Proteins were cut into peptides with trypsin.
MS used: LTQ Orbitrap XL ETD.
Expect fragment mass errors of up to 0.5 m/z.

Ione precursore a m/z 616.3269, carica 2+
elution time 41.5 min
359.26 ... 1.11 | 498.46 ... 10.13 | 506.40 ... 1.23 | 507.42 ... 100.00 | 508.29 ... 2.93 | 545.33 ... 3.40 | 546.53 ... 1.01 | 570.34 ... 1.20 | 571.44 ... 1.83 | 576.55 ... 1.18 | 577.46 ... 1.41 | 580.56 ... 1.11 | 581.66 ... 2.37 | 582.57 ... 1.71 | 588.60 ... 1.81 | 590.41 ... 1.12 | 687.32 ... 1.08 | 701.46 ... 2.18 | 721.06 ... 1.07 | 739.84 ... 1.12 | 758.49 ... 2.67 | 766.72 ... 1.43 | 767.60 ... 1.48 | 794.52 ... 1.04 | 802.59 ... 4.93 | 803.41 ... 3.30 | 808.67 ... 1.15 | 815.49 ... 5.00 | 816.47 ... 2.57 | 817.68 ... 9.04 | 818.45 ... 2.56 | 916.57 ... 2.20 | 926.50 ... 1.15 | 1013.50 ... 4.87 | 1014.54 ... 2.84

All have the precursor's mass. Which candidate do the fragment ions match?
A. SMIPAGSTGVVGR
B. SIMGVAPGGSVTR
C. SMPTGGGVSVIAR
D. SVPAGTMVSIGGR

C, which is SMPTGGGVSVIAR.

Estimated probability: 99%
Annotation:
- y11 2+, 507.42
- y11-H2O 2+, 498.46
- y9, 815.49
- y11, 1013.50
- y5, 545.33
- y11 isotope, 1014.54
- y8, 758.49
- y9 isotope, 816.47
- y10, 916.57
- y7, 701.46
- y3, 359.26
- b8, 687.32
- y5 isotope, 546.53